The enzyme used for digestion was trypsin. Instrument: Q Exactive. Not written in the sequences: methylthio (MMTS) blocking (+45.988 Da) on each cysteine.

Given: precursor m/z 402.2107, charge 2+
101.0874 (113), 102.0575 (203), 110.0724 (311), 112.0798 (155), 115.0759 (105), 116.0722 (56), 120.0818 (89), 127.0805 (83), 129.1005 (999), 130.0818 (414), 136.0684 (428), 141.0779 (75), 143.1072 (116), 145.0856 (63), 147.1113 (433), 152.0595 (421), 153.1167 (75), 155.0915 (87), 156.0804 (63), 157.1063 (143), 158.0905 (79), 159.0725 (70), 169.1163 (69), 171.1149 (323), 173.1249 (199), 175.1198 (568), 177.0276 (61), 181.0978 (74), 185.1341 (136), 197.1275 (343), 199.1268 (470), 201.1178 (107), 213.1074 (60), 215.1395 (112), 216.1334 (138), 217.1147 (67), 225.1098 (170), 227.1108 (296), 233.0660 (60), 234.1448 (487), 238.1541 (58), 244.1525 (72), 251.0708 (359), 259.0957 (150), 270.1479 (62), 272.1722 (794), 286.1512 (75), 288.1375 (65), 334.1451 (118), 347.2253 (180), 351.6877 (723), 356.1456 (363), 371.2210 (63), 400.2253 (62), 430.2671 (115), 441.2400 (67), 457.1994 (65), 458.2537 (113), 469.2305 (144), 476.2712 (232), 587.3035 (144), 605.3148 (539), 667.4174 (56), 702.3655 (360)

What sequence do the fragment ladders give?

The precursor ion (m/z 402.2107, charge 2+) has a neutral mass of 802.407 Da.

y-ion ladder, read starting at the C-terminus, from H2O plus a proton (19.018):
y1 147.1113: +128.0935 = K
y2 234.1448: +87.0335 = S
y3 347.2253: +113.0805 = L/I
y4 476.2712: +129.0459 = E
y5 605.3148: +129.0436 = E
y6 702.3655: +97.0507 = P
Delta mass, final y ion to intact peptide (MH+): 101.05 = T

The peptide in the match is TPEEISK, at 802.407 Da by calculation. The ladders do not distinguish L from I.

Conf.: 0.99
Peak labels:
129.10	y1-H2O
351.69	y6²⁺
605.31	y5
234.14	y2
147.11	y1
356.15	PEE internal
702.37	y6
171.11	a2
476.27	y4
347.23	y3
469.23	PEEI internal
587.30	y5-H2O
216.13	y2-H2O
181.10	b2-H2O
217.11	y2-NH3